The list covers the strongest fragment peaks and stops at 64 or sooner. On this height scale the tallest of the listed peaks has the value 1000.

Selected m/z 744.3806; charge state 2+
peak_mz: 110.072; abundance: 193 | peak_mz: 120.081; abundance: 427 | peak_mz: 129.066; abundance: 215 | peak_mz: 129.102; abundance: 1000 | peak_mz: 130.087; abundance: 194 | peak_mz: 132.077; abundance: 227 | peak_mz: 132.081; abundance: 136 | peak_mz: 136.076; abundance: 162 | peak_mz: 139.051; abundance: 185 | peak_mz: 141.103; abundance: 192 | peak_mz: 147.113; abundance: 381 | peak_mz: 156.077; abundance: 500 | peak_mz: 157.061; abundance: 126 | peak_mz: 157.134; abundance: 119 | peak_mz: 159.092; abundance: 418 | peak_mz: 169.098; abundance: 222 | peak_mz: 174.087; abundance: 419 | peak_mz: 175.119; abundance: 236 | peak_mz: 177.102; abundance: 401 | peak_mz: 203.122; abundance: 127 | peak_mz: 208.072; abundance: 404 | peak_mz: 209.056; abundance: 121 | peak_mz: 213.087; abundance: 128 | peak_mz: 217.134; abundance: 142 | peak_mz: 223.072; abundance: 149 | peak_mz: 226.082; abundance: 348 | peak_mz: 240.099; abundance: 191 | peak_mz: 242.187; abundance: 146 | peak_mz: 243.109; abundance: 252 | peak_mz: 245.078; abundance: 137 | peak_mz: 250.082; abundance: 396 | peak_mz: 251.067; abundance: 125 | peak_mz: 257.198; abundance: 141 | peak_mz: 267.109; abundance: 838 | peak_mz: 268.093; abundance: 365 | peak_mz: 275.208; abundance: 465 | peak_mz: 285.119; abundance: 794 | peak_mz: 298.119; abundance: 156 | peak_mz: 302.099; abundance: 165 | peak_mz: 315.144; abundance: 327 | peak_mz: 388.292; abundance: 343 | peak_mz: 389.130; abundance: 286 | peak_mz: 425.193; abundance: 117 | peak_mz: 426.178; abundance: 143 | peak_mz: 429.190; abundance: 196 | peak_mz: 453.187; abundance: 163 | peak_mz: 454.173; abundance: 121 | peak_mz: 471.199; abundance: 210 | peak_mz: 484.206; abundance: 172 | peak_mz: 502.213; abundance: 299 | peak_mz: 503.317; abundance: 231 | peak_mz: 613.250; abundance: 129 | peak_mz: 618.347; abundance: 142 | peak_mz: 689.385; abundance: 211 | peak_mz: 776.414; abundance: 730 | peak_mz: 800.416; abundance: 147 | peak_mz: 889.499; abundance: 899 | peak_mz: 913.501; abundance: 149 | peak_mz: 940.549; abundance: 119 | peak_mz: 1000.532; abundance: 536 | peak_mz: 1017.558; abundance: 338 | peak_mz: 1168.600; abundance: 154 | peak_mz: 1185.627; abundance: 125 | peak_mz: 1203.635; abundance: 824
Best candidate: [+42.0106]-NQWQLSADDLKK
Est. probability: 99%
Molecular formula: C65H102N18O22 | Precursor mass error: +3.4 ppm | Intensity explained: 58% | Cleavages seen: 11 of 11 | Protein: 2',3'-cyclic-nucleotide 3'-phosphodiesterase (CNP, P09543) | Protein positions: 165-176 | Organism: Homo sapiens | Observed mass: 1486.747 Da | Residues the ladder does not order: none
Marked peaks: y1 at 147.113; y2 at 275.208; y3 at 388.292; y4 at 503.317; y5 at 618.347; y6 at 689.385; y7 at 776.414; y8 at 889.499; y9 at 1017.558; y10 at 1203.635; b1 at 157.061; b2 at 285.119; b3 at 471.199; y1-H2O at 129.102; y1-NH3 at 130.087; y2-H2O at 257.198; y9-NH3 at 1000.532; y10-H2O at 1185.627; b2-H2O at 267.109; b2-NH3 at 268.093; b3-H2O at 453.187; b3-NH3 at 454.173; a1 at 129.066; internal LK at 242.187; internal ADD at 302.099; internal QW at 315.144; internal SADD at 389.130; W immonium at 159.092

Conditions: Biological source: Homo sapiens. Recorded for this sample: clinical group: histologically normal; time: adult; material: frontal cortex; extract: SDS-PAGE gel protein fractionation; method: gel fractionation, LTQ Orbitrap Elite; fraction: 16. Digest: trypsin. Fragmentation was carried out by HCD.